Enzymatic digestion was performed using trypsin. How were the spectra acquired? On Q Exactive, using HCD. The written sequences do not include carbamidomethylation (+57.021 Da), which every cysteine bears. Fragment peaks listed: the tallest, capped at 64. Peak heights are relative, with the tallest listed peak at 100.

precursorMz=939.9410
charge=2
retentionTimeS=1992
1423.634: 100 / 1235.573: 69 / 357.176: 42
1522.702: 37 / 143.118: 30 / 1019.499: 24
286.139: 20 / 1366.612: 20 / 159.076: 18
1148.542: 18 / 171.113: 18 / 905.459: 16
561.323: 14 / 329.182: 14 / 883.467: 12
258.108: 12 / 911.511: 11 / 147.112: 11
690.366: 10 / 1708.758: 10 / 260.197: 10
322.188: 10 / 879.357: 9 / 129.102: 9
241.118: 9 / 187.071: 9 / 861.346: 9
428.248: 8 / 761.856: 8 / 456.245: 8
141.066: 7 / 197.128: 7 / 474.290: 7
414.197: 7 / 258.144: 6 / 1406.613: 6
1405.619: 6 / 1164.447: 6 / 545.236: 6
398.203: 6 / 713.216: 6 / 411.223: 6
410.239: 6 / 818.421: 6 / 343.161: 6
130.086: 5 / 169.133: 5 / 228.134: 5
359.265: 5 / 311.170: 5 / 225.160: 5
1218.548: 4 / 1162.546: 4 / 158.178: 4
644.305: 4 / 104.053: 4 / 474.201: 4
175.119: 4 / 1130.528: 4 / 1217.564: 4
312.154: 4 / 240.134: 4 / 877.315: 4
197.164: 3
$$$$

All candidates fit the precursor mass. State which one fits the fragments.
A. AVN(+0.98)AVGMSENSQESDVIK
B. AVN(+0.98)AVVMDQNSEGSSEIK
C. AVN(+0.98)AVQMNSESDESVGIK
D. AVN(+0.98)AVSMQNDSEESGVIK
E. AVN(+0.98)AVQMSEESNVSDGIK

Chosen: A (AVN(+0.98)AVGMSENSQESDVIK). b and y ions matched in the spectrum: 21 for A, 11 for B, 10 for C, 11 for D and 10 for E.

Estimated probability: 99%
Fragment assignments:
* 147.112 = y1
* 260.197 = y2
* 359.265 = y3
* 474.290 = y4
* 561.323 = y5
* 690.366 = y6
* 818.421 = y7
* 905.459 = y8
* 1019.499 = y9
* 1148.542 = y10
* 1235.573 = y11
* 1366.612 = y12
* 1423.634 = y13
* 1522.702 = y14
* 761.856 = y14++
* 1708.758 = y16
* 171.113 = b2
* 286.139 = b3
* 357.176 = b4
* 456.245 = b5
* 644.305 = b7
* 129.102 = y1-H2O
* 130.086 = y1-NH3
* 1130.528 = y10-H2O
* 1217.564 = y11-H2O
* 1218.548 = y11-NH3
* 1405.619 = y13-H2O
* 1406.613 = y13-NH3
* 143.118 = a2
* 258.144 = a3
* 329.182 = a4
* 428.248 = a5
* 159.076 = int(N(+0.98)A-CO)
* 187.071 = int(N(+0.98)A)
* 228.134 = int(AVG)
* 258.108 = int(QE)
* 343.161 = int(N(+0.98)AVG)
* 104.053 = imm(M)